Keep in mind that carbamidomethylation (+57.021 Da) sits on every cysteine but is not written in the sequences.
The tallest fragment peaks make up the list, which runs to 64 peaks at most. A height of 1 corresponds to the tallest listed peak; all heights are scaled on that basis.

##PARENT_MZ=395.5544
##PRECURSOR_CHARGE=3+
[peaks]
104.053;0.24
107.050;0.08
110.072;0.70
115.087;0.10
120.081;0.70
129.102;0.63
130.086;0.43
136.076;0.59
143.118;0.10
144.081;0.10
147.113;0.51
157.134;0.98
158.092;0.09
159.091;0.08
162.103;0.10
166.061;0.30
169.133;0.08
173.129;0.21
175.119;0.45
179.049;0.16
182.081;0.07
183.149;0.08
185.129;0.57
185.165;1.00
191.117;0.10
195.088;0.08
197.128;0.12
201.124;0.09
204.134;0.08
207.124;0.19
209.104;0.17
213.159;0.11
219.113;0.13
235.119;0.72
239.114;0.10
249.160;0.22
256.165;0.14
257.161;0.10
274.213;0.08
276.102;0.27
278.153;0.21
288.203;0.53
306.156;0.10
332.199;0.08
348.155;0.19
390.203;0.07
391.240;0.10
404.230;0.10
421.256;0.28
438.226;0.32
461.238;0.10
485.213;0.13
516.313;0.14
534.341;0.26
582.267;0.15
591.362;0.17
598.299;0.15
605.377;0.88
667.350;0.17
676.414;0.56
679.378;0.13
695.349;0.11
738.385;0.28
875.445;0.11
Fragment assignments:
y1 +K 147.113
y2 +M 278.153
y3 +L 391.240
y5 +FE 667.350
y6 +A 738.385
y7 +H 875.445
y7^2 438.226
b2 +VI 213.159
y1-18 129.102
y1-17 130.086
a2 185.165
internal PHA 306.156
internal AFE 348.155
internal FEL 390.203
internal AFEL 461.238
internal HAFE 485.213
internal PHAFE 582.267
internal PHAFEL 695.349
immonium M 104.053
immonium H 110.072
immonium F 120.081
Candidate: VIPHAFELMK (0.99)
Modifications: none; Theoretical neutral mass: 1183.6424 Da; Share of listed intensity explained: 39%; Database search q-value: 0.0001; From protein: Transcription elongation factor spt-6 (spt-6, Q8NIV6); Protein positions: 1364-1373; Neutral mass: 1183.641 Da; Order taken from the database: V1-I2, F6-E7

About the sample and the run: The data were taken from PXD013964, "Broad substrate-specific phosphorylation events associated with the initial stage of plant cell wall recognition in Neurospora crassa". The sample analysed here came from Neurospora crassa. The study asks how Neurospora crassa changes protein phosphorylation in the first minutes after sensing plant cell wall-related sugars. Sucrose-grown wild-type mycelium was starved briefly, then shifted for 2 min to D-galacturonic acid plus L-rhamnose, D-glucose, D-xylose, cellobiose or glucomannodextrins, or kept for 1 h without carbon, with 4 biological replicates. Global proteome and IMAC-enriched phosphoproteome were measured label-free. Recorded for this sample: strain: FGSC 2489; genotype: wild type; medium: Vogel's salts, pre-grown on 2% sucrose; treatment: glucomannodextrins; dose: 2 mM; time: 2 minute. Digest: trypsin. Spectra were acquired on Q Exactive.